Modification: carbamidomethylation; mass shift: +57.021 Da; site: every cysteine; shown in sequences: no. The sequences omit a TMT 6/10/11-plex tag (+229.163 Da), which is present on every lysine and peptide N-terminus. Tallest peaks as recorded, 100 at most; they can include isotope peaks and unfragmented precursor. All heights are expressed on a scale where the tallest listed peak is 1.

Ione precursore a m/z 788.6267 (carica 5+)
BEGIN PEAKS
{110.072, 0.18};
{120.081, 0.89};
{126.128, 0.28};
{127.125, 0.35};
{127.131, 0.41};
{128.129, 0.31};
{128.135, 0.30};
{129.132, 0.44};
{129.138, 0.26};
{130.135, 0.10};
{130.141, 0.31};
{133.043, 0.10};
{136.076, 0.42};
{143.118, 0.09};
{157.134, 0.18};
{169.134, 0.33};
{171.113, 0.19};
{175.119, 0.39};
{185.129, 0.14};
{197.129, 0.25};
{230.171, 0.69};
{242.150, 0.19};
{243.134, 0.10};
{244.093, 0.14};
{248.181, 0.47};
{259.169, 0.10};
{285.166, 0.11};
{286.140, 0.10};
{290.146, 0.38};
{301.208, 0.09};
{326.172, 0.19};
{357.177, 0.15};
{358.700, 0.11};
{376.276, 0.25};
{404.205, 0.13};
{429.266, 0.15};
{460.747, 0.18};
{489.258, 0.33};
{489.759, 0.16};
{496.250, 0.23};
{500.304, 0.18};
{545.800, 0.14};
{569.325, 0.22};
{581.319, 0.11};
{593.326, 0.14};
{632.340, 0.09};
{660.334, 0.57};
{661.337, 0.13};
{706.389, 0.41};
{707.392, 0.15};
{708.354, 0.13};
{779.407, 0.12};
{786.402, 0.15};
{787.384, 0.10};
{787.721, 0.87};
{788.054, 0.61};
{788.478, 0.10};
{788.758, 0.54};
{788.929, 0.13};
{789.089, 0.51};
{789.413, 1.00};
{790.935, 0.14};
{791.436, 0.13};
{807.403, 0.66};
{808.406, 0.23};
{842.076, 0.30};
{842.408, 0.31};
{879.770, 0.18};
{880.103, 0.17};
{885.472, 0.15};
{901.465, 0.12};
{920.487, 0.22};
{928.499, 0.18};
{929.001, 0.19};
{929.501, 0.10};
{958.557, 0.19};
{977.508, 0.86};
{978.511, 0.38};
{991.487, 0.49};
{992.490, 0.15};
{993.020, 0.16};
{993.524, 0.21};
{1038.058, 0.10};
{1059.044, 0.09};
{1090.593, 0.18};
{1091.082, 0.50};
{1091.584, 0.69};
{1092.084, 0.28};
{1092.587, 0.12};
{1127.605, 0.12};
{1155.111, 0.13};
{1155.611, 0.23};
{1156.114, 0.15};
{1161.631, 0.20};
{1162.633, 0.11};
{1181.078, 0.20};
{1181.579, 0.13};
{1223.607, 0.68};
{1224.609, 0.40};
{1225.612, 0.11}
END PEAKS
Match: AQACFLGLAIGDALGAPVEFQKPGSFEPITGYR, 99%
Modifications: only the fixed ones
Elemental formula: C175[13C]8H282N42[15N]2O50S
Intensity explained: 63%
Bonds covered: 18 of 32
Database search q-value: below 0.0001
Neutral mass: 3938.097 Da
Order not shown by the fragments: I10-L14, G15-A16, P17-V18, F20-Q21, P23-E27, P28-I29, T30-Y32
Annotation: 120.081 -> immonium F, 126.128 -> tag reporter, 127.125 -> tag reporter, 127.131 -> tag reporter, 128.129 -> tag reporter, 128.135 -> tag reporter, 129.132 -> tag reporter, 129.138 -> tag reporter, 130.135 -> tag reporter, 130.141 -> tag reporter, 133.043 -> immonium C(cam), 136.076 -> immonium Y, 143.118 -> int(LG-CO), 157.134 -> int(LA-CO), 169.134 -> int(PV-CO), 171.113 -> int(LG), 175.119 -> y(1), 185.129 -> int(LA), 197.129 -> int(PV), 230.171 -> intact tag, 242.150 -> int(GLA), 244.093 -> int(GDA), 286.140 -> int(IGD), 301.208 -> b(1), 326.172 -> int(PVE), 357.177 -> int(AIGD), 429.266 -> b(2), 496.250 -> y(4), 500.304 -> b(3), 632.340 -> a(4), 660.334 -> b(4), 661.337 -> b(4) M+1, 706.389 -> y(6), 707.392 -> y(6) M+1, 779.407 -> a(5), 790.935 -> y(12)^2+, 791.436 -> y(12)^2+ M+1, 807.403 -> b(5), 808.406 -> b(5) M+1, 920.487 -> b(6), 928.499 -> y(14)^2+, 929.001 -> y(14)^2+ M+1, 929.501 -> y(14)^2+ M+2, 958.557 -> int(PVEFQK), 977.508 -> b(7), 978.511 -> b(7) M+1, 993.020 -> y(15)^2+, 993.524 -> y(15)^2+ M+1, 1090.593 -> b(8), 1091.082 -> y(17)^2+, 1091.584 -> y(17)^2+ M+1, 1092.084 -> y(17)^2+ M+2, 1092.587 -> y(17)^2+ M+3, 1155.111 -> y(19)^2+, 1155.611 -> y(19)^2+ M+1, 1156.114 -> y(19)^2+ M+2, 1161.631 -> b(9), 1162.633 -> b(9) M+1, 1223.607 -> y(11), 1224.609 -> y(11) M+1, 1225.612 -> y(11) M+2

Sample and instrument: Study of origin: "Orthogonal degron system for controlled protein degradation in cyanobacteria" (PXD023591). The sample was obtained from Synechococcus elongatus PCC 7942 = FACHB-805. Recorded for this sample: strain: PCC 7942; method: TMT labelling, nanoLC-MS/MS Q Exactive HF-X, HCD DDA; mixed conditions: uninduced, 2 h induced, 4 h induced degron system (3 replicates each). Protein cleavage by trypsin.